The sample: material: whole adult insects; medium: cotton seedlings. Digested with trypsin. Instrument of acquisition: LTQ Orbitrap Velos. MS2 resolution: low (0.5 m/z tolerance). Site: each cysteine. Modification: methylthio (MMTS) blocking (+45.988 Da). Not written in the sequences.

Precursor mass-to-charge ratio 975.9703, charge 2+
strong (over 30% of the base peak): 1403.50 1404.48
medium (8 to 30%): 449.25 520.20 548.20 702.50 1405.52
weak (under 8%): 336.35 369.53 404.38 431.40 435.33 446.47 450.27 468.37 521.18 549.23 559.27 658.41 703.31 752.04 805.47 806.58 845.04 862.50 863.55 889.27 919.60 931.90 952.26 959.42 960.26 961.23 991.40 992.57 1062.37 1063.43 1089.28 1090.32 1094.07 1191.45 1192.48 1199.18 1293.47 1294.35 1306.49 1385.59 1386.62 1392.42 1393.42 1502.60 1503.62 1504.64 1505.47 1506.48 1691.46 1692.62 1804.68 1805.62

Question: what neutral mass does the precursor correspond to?
1949.926 Da = 2 × (m/z − 1.00728).

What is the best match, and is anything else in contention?
ICWVPDEAEGFVLGEIK
Match confidence: 99%

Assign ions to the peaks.
y5 at 559.27 | y6 at 658.41 | y8 at 862.50 | y9 at 991.40 | y10 at 1062.37 | y11 at 1191.45 | y12 at 1306.49 | y13 at 1403.50 | y13^2+ at 702.50 | y14 at 1502.60 | y14^2+ at 752.04 | y15^2+ at 845.04 | b3 at 449.25 | b4 at 548.20 | b7 at 889.27 | b8 at 960.26 | b9 at 1089.28 | b12 at 1392.42 | b13 at 1505.47 | b16 at 1804.68 | y13-H2O at 1385.59 | a4 at 520.20 | b3 13C at 450.27 | b4 13C at 549.23 | y8 13C at 863.55 | b8 13C at 961.23 | y9 13C at 992.57 | y10 13C at 1063.43 | b9 13C at 1090.32 | y11 13C at 1192.48 | b12 13C at 1393.42 | y13 13C at 1404.48 | y14 13C at 1503.62 | b13 13C at 1506.48 | b16 13C at 1805.62